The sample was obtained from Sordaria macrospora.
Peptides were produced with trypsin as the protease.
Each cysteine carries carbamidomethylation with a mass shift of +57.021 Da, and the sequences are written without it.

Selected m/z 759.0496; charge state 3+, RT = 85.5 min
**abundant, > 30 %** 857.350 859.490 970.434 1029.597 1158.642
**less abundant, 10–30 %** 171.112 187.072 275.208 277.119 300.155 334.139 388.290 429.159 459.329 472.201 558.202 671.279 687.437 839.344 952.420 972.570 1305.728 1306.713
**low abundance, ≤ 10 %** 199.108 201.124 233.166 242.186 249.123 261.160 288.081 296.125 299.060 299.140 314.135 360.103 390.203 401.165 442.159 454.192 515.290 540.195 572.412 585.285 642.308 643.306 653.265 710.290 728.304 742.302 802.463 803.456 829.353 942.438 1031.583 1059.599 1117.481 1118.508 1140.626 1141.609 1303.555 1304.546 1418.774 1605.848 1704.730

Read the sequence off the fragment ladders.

The precursor at m/z 759.0496, charge 3+, has a neutral mass of 2274.127 Da.

Reading from the C-terminal end, the y series starts at water plus a proton (19.018):
y2 275.208: +256.190 = tentatively K + K
y3 388.290: +113.082 = L/I
y4 459.329: +71.039 = A
y5 572.412: +113.083 = L/I
y6 687.437: +115.025 = D
y7 802.463: +115.026 = D
y8 859.490: +57.027 = G
y9 972.570: +113.080 = L/I
y10 1029.597: +57.027 = G
y11 1158.642: +129.045 = E
Taking the last y ion from MH+ leaves 1116.49 = a gap (residues unknown)

b series, read from the N-terminus, beginning at a proton (1.007):
b2 199.108: +198.101 = a gap, perhaps P + T
b3 314.135: +115.027 = D
b4 429.159: +115.024 = D
b5 558.202: +129.043 = E
b6 671.279: +113.077 = L/I
b7 728.304: +57.025 = G
b8 857.350: +129.046 = E
b9 970.434: +113.084 = L/I
b(n) 1303.555: +333.121 = a gap, perhaps M(+15.99) + W

Between the cleavages of b 970.434 and y 1158.642, by the precursor mass: 147.07 = F

Combined: [198.101 Da]DDELGELFEGLGDDLAL[256.190 Da]. These steps give only the mass of each gap. L stands for leucine or isoleucine, which have the same mass.

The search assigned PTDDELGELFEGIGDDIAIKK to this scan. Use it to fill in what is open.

198.101 = PT (calculated 198.100)
256.190 = KK (calculated 256.190)
Its calculated mass is 2274.127 Da, and the precursor gives 2274.127.

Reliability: firm, 99%
Fragment annotation: 171.11 (a2), 187.07 (int GE), 199.11 (b2), 233.17 (int LF-CO), 242.19 (int IK), 249.12 (int FE-CO), 261.16 (int LF), 275.21 (y2), 277.12 (int FE), 288.08 (int GDD), 296.13 (b3-H2O), 300.16 (int ELG), 314.14 (b3), 334.14 (int FEG), 360.10 (int DDE), 388.29 (y3), 390.20 (int ELF), 401.17 (a4), 429.16 (b4), 459.33 (y4), 540.20 (b5-H2O), 558.20 (b5), 572.41 (y5), 653.27 (b6-H2O), 671.28 (b6), 687.44 (y6), 710.29 (b7-H2O), 728.30 (b7), 802.46 (y7), 829.35 (a8), 839.34 (b8-H2O), 857.35 (b8), 859.49 (y8), 942.44 (a9), 952.42 (b9-H2O), 970.43 (b9), 972.57 (y9), 1029.60 (y10), 1140.63 (y11-H2O), 1141.61 (y11-NH3), 1158.64 (y11), 1303.56 (b12), 1418.77 (y13)